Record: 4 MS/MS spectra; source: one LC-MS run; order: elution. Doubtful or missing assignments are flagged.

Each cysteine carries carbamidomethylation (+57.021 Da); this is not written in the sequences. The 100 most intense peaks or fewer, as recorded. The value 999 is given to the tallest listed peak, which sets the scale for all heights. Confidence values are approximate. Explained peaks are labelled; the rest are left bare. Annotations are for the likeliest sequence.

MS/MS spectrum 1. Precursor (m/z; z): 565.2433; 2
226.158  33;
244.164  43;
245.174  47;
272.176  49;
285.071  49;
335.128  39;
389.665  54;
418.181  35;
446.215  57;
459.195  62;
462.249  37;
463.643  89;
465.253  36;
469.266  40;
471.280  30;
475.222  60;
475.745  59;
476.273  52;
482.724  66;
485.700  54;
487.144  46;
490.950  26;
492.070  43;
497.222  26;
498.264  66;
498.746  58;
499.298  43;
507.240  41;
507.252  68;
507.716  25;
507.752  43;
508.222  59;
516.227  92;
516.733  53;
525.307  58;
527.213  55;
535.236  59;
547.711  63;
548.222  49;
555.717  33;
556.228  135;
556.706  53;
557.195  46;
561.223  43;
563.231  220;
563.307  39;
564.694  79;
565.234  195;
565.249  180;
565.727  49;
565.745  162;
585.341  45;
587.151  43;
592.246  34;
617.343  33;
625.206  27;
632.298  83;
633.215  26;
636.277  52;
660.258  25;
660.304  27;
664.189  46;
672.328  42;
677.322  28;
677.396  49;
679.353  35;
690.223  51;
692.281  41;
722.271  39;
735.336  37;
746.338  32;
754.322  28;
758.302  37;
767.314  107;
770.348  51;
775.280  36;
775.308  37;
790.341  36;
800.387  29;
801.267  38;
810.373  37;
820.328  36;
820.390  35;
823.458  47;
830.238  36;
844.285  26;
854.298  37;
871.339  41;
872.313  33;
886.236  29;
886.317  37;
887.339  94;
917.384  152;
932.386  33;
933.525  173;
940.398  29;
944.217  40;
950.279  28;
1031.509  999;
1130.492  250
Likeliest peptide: not identified

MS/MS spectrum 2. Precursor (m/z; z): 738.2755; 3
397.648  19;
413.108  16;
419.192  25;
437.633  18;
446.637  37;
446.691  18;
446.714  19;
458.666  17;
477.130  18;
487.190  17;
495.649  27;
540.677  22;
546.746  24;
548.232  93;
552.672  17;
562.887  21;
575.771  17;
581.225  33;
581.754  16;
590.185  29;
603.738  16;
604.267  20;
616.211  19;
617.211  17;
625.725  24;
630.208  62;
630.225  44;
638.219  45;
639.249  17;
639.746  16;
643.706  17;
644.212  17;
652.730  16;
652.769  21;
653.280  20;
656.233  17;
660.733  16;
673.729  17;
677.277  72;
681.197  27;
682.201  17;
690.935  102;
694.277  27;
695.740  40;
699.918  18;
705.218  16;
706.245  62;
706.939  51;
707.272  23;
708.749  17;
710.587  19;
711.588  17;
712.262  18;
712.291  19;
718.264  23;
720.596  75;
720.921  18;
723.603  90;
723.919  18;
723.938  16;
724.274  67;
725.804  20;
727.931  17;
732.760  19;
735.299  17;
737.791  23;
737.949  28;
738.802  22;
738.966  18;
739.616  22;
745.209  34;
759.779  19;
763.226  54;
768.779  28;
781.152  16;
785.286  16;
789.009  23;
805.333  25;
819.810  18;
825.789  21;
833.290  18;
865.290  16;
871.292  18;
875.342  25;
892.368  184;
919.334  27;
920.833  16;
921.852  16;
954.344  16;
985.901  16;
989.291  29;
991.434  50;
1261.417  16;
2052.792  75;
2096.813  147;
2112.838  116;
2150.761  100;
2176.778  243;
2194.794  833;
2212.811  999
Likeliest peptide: not identified

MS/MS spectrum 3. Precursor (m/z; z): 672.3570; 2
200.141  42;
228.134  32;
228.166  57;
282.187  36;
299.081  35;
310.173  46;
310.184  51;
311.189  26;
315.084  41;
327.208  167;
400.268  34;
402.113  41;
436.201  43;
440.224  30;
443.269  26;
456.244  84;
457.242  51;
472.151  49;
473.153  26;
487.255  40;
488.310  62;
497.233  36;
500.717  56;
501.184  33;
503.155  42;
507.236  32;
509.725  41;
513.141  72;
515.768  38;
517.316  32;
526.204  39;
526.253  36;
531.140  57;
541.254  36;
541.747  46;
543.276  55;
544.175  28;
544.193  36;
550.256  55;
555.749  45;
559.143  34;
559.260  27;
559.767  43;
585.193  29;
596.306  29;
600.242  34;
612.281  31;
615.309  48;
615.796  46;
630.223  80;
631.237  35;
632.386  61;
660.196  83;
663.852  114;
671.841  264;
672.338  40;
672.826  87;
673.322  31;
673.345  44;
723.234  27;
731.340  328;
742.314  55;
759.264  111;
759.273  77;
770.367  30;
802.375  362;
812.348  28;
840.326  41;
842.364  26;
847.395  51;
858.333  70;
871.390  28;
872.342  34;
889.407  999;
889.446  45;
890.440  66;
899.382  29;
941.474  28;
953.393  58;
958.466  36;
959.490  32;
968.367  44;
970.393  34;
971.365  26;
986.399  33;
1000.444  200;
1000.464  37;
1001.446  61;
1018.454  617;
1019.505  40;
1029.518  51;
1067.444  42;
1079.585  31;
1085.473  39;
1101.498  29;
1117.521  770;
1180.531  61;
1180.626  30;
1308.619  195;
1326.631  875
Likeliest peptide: no peptide assigned

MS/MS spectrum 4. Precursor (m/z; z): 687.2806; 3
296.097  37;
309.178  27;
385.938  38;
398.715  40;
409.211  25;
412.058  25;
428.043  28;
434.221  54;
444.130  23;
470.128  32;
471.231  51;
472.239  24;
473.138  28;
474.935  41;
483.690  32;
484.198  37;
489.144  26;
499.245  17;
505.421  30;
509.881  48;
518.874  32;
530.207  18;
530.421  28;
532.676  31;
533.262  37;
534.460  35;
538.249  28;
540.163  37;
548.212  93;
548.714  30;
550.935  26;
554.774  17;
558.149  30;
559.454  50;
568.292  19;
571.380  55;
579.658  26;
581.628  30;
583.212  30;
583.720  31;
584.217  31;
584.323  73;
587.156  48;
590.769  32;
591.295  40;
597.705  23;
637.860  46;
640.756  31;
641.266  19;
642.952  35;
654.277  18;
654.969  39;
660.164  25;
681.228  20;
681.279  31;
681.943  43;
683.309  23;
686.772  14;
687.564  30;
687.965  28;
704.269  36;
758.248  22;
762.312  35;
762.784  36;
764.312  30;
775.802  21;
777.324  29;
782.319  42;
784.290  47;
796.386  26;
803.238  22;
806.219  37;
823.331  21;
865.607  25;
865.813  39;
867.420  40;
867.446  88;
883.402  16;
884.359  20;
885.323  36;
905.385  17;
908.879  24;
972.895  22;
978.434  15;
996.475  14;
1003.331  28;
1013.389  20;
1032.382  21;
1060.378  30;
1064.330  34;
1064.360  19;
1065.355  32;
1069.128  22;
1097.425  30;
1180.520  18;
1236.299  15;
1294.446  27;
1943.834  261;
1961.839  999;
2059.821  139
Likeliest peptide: unknown

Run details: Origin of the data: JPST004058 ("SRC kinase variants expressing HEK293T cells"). Taxonomy: Homo sapiens. Experimental condition: strain: HEK293T; material: cell lysate; extract: TiO2 phosphopeptide enrichment. Digestion: trypsin.